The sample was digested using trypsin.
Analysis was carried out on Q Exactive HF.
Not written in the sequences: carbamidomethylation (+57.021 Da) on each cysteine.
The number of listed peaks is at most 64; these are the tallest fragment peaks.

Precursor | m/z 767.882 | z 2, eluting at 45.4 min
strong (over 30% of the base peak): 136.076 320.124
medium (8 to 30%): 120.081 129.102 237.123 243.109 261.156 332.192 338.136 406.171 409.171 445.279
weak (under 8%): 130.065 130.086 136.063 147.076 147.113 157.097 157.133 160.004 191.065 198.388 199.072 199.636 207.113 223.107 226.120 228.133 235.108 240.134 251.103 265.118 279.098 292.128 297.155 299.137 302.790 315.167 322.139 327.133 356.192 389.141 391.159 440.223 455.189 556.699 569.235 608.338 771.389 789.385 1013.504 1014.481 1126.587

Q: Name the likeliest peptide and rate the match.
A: SSYAINQYYIANK (99%)

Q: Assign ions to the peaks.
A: y1-18 at 129.102, y1-17 at 130.086, imm(Y) at 136.076, a2 at 147.076, y1 at 147.113, internal-YA-28 at 207.113, internal-SY-28 at 223.107, internal-IN at 228.133, internal-YA at 235.108, internal-NQ at 243.109, internal-SY at 251.103, y2 at 261.156, internal-QY at 292.128, internal-YY-28 at 299.137, y3-17 at 315.167, b3-18 at 320.124, internal-SYA at 322.139, internal-YY at 327.133, y3 at 332.192, b3 at 338.136, internal-INQ at 356.192, b4-18 at 391.159, internal-NQY at 406.171, b4 at 409.171, y4 at 445.279, internal-QYY at 455.189, internal-NQYY at 569.235, y5 at 608.338, y8 at 1013.504, y9 at 1126.587

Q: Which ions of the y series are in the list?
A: y1, y2, y3, y4, y5, y8 and y9.